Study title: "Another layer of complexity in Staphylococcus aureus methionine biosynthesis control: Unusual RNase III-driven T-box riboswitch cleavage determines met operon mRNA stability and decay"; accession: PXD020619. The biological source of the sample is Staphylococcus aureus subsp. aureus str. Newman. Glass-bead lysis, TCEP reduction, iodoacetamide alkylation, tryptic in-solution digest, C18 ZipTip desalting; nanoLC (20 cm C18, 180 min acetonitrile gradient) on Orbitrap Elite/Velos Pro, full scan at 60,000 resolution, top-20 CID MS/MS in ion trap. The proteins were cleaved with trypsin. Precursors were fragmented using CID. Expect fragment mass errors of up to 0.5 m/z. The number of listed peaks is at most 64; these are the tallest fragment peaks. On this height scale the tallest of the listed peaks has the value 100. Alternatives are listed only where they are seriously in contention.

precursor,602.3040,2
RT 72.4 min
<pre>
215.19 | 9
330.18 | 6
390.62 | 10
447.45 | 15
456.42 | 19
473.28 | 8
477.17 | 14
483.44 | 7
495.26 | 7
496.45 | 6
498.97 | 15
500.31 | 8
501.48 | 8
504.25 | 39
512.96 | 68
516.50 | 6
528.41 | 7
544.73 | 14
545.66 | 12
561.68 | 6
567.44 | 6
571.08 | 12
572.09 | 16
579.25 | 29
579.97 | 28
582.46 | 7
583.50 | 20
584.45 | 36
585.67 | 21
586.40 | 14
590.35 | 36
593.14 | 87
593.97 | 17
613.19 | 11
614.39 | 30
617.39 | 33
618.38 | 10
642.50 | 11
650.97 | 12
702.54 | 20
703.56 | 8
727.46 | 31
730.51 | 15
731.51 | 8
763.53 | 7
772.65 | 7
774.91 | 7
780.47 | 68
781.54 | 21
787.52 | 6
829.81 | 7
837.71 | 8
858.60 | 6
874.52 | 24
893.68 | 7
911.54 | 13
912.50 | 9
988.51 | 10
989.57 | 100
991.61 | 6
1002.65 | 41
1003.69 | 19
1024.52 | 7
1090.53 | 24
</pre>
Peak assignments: 989.57 y8; 593.14 prec-H2O(2+); 590.35 b5; 727.46 y6; 614.39 y5; 874.52 y7; 1090.53 y9; 477.17 b4; 215.19 b2; 500.31 y4; 483.44 y4-NH3; 495.26 y8(2+); 330.18 b3
Candidates, best first:
1. ITDFLNEESK[Label:13C(6)15N(2)] | near certain
Error: +2.0 ppm; Intensity explained: 32%; Bond coverage: 6 of 9; Taxon: Staphylococcus aureus; Measured neutral mass: 1202.593 Da; Order taken from the database: E7-K10